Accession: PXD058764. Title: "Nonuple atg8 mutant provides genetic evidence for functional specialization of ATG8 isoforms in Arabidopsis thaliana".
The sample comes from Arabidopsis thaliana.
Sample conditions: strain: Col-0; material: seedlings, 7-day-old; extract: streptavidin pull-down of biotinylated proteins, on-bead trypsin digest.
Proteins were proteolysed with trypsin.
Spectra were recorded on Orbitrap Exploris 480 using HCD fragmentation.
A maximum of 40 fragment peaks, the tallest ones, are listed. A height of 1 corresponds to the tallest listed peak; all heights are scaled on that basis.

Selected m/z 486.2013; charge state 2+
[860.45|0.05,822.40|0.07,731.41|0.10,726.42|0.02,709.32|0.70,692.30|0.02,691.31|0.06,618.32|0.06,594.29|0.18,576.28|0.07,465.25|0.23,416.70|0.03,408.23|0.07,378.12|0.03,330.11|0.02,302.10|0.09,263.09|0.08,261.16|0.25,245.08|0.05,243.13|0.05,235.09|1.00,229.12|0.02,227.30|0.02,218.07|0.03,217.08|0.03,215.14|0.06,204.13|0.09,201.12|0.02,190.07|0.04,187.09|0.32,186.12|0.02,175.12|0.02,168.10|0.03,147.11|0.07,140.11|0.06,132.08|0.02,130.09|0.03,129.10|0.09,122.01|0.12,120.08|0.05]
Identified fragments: y1 = 147.11, y2 = 204.13, y3 = 261.16, y4 = 408.23, y5 = 465.25, y6 = 594.29, y7 = 709.32, y8 = 822.40, b2 = 263.09, b3 = 378.12, y1-18 = 129.10, y1-17 = 130.09, y2-18 = 186.12, y6-18 = 576.28, y7-18 = 691.31, b2-18 = 245.08, a1 = 122.01, a2 = 235.09, int LD-28 = 201.12, int LD = 229.12, int DEG = 302.10, immonium F = 120.08
Candidate: C[Methylthio]LDEGFGGK
Chance of being right: 99%
Runners-up: none
Formula: C40H62N10O14S2
Intensity explained: 78%
Bond coverage: 8 of 8